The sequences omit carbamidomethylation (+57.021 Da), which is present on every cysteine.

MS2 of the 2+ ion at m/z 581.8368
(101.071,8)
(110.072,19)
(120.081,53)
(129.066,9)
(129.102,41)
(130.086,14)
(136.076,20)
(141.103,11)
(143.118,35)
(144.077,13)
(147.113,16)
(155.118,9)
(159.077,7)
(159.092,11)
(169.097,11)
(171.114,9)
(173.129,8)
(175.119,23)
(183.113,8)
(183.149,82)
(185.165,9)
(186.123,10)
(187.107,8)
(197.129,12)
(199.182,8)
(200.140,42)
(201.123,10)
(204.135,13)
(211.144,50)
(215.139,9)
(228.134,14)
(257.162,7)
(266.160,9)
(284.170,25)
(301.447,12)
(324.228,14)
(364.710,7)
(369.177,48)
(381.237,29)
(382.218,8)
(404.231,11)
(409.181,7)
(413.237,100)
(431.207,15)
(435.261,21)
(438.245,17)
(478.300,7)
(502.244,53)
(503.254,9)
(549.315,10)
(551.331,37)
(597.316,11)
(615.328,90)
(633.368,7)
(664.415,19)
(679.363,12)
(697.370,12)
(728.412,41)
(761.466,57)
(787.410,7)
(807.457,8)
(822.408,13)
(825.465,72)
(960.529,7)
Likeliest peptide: [Gln->pyro-Glu]-QLLPLLAM[Oxidation]HK
Estimated confidence: confident, 99%
Mods: cyclisation to pyroglutamate on the N-terminus and oxidation on M8; Molecular formula: C54H91N13O13S; Monoisotopic mass: 1161.6580 Da; Mass error: +0.9 ppm; Matched intensity: 52%; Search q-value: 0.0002; Protein match: Tartrate-resistant acid phosphatase type 5 (ACP5, F6WFF6); Species: Equus caballus; Neutral mass: 1161.659 Da; Order not shown by the fragments: Q1-L3
Labelled peaks:
(101.071,8) [immonium Q]
(110.072,19) [immonium H]
(120.081,53) [none]
(129.066,9) [none]
(129.102,41) [y1-H2O]
(130.086,14) [y1-NH3]
(136.076,20) [none]
(141.103,11) [none]
(143.118,35) [none]
(144.077,13) [none]
(147.113,16) [y1]
(155.118,9) [none]
(159.077,7) [none]
(159.092,11) [none]
(169.097,11) [none]
(171.114,9) [none]
(173.129,8) [none]
(175.119,23) [none]
(183.113,8) [none]
(183.149,82) [none]
(185.165,9) [none]
(186.123,10) [none]
(187.107,8) [none]
(197.129,12) [a2]
(199.182,8) [none]
(200.140,42) [none]
(201.123,10) [none]
(204.135,13) [none]
(211.144,50) [none]
(215.139,9) [none]
(228.134,14) [none]
(257.162,7) [none]
(266.160,9) [y2-H2O]
(284.170,25) [y2]
(301.447,12) [none]
(324.228,14) [internal LLP]
(364.710,7) [y6²⁺]
(369.177,48) [none]
(381.237,29) [y7-CH4SO²⁺]
(382.218,8) [none]
(404.231,11) [none]
(409.181,7) [none]
(413.237,100) [y7²⁺]
(431.207,15) [y3]
(435.261,21) [b4]
(438.245,17) [y4-CH4SO]
(478.300,7) [none]
(502.244,53) [y4]
(503.254,9) [none]
(549.315,10) [none]
(551.331,37) [y5-CH4SO]
(597.316,11) [none]
(615.328,90) [y5]
(633.368,7) [none]
(664.415,19) [y6-CH4SO]
(679.363,12) [internal PLLAM[Oxidation]H]
(697.370,12) [none]
(728.412,41) [y6]
(761.466,57) [y7-CH4SO]
(787.410,7) [none]
(807.457,8) [none]
(822.408,13) [none]
(825.465,72) [y7]
(960.529,7) [none]

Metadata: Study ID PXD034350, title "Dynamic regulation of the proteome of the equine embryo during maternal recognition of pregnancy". Organism of origin: Equus caballus. Conditions of this sample: material: embryo (conceptus). Cleavage enzyme: trypsin. Instrument: Q Exactive HF; fragmentation: HCD.